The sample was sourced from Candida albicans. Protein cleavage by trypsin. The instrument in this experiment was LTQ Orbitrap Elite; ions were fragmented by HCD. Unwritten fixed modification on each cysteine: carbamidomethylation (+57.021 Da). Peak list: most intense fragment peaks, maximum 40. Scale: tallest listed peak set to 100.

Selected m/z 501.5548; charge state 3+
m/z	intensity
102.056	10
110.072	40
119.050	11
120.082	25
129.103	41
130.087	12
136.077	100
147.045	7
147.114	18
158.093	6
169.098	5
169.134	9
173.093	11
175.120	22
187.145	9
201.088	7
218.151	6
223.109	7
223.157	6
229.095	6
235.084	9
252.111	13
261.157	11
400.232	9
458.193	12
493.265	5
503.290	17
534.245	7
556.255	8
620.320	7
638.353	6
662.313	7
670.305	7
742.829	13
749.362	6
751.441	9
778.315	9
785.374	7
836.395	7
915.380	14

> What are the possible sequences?
1. YGGNPVHEDNMNR | 99%

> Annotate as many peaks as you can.
y1 (175.12), y4 (534.25), y6 (778.32), y7 (915.38), y7²⁺ (458.19), y9²⁺ (556.26), y12²⁺ (670.31), y1-NH3 (158.09), int GGN (229.10), immonium E (102.06), immonium H (110.07), immonium Y (136.08)